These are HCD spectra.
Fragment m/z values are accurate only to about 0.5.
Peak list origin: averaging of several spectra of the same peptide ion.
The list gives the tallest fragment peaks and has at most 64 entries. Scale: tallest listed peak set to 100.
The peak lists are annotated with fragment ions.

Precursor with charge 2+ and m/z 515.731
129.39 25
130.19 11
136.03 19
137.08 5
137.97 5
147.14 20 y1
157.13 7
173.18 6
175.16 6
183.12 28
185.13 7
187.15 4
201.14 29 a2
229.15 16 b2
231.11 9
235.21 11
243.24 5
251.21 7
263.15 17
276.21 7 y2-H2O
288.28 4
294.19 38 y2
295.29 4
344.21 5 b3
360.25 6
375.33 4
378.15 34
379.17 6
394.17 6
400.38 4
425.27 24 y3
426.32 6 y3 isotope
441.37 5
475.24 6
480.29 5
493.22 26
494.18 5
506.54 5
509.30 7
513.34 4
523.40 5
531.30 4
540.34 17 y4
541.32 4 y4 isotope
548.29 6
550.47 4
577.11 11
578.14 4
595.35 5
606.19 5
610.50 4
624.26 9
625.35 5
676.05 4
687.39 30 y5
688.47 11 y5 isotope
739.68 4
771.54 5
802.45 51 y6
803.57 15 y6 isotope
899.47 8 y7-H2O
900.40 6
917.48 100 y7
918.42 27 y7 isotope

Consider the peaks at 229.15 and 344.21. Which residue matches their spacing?
For a gap of 115.06, the match is aspartate (D), with residue mass 115.03.

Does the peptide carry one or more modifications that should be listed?
No, none.

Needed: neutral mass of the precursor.
Applying (m/z − 1.00728) × 2 yields 1029.447 Da.

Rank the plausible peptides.
IDDFDMFK
Confidence in the match: very strong

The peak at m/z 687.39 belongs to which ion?
m/z 687.39 is due to y5, that is, the last 5 residues (FDMFK), charge 1+.